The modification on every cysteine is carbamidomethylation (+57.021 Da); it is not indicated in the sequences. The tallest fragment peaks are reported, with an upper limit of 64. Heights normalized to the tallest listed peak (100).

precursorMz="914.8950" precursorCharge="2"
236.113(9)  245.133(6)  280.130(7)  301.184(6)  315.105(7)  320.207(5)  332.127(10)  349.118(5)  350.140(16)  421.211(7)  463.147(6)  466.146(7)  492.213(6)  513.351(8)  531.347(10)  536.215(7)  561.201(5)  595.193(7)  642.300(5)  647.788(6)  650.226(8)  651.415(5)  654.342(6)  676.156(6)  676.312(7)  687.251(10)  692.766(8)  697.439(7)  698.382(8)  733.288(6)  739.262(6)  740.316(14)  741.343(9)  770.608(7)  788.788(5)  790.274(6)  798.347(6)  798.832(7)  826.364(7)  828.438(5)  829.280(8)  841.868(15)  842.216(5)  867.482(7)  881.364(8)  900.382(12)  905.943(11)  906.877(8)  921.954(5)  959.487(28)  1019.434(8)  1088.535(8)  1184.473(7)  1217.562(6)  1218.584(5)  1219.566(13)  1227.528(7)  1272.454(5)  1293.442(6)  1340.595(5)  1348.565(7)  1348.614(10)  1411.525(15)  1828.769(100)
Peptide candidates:
1) FSDMMEEMCHLVATK	high, 99%
Mods: only the fixed ones | Chemical formula: C76H121N19O25S4 | Calculated monoisotopic mass: 1827.7664 Da | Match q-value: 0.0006 | Measured neutral mass: 1827.775 Da | Order taken from the database: F1-D3, C9-H10, V12-K15
Annotated peaks: y5 531.347; y7 828.438; y8 959.487; y9 1088.535; y10 1217.562; y11 1348.614; y12^2 740.316; b3 350.140; b11 1411.525; y3-H2O 301.184; y5-H2O 513.351; b3-H2O 332.127

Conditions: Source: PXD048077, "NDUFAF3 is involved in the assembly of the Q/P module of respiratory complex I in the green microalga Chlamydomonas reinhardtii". The specimen is from Chlamydomonas reinhardtii. Sample conditions: material: purified mitochondria; extract: immunoprecipitation eluate. Enzymatic digestion was performed using trypsin. For these measurements the instrument was Q Exactive.